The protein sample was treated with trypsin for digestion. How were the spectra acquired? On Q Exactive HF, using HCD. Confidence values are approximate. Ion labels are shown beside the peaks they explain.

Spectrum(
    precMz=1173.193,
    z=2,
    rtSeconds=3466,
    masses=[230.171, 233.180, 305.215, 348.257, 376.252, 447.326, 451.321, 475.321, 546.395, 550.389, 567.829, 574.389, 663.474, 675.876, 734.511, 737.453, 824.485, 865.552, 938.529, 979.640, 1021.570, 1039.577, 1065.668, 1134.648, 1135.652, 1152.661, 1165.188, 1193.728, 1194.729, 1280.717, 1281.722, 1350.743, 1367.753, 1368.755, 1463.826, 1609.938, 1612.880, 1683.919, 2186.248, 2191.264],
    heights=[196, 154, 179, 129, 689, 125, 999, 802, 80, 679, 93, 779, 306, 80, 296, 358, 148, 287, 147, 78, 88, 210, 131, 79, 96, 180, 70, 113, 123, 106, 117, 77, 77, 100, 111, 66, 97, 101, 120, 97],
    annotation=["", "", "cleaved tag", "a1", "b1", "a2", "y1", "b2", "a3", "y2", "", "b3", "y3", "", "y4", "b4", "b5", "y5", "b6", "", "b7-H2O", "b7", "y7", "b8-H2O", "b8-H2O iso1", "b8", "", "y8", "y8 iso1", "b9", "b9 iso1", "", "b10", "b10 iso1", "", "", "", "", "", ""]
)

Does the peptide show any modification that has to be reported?
Yes: a TMTpro tag on the N-terminus and a TMTpro tag on K16.

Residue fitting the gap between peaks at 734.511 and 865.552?
They sit 131.041 apart, and that matches methionine (M) (residue mass 131.040).

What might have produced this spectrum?
[+304.2071]-AVVYSNTIQSIMAIVK[+304.2071] - confident, 99%